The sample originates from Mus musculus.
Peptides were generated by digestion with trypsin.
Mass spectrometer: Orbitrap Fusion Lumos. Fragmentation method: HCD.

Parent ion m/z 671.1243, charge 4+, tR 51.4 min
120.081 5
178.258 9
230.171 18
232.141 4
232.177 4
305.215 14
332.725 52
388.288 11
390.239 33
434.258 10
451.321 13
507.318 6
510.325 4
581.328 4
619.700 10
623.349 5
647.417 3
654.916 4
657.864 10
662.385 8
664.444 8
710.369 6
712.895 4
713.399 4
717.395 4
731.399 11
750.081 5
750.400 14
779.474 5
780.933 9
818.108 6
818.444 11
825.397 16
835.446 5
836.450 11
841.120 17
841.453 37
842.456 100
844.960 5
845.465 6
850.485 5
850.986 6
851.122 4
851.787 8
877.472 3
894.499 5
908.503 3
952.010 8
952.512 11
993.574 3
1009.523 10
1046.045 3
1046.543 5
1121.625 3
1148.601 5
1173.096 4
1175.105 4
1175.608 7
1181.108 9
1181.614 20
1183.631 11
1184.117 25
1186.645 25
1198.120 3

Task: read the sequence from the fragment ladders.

At charge 4+, a precursor m/z of 671.1243 gives a neutral mass of 2680.468 Da.

y series, C-terminal end first, starting from the mass of water plus a proton (19.018):
y1 451.321: +432.303 = K(+304.21)
y3 664.444: +213.123 = perhaps G + R, or N + V (order unknown)
y4 779.474: +115.030 = D
y5 894.499: +115.025 = D
y6 993.574: +99.075 = V
y7 1121.625: +128.051 = Q
The last y ion falls 1559.85 short of MH+, which corresponds to an unassigned stretch

b-ion series, N-terminus onward, starting at 1.007 (a proton):
b1 434.258: +433.251 = E with the terminal +304.21
b2 581.328: +147.070 = F
b3 710.369: +129.041 = E
b4 825.397: +115.028 = D

The complement of y 1121.625 lies 735.46 from b 825.397: an unassigned stretch

Sequence with mass gaps: (tmtpro)-EFED[gap 735.46]QVDD[gap 213.123]K(tmtpro).

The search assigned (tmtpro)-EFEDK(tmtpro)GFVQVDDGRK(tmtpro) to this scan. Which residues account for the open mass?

K(tmtpro)GFV weighs 735.460, for the gap of 735.46.
GR weighs 213.123, for the gap of 213.123.
The peptide's calculated mass is 2680.464 Da.

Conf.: confident
Annotated peaks:
* 332.725 = y3^2
* 390.239 = y4^2
* 825.397 = b4
* 305.215 = cleaved tag
* 451.321 = y1
* 952.512 = b11^2+i
* 731.399 = b7^2
* 836.450 = b9-17^2
* 1009.523 = b12^2
* 434.258 = b1
* 619.700 = y11^3
* 657.864 = b6^2
* 780.933 = b8^2
* 952.010 = b11^2
* 664.444 = y3
* 845.465 = b9^2+i
* 710.369 = b3
* 779.474 = y4
* 120.081 = immonium F
* 894.499 = y5
* 844.960 = b9^2
* 750.081 = y14^3
* 713.399 = y10^2+i
* 712.895 = y10^2
* 581.328 = b2
* 877.472 = y5-17
* 647.417 = y3-17
* 1121.625 = y7
* 993.574 = y6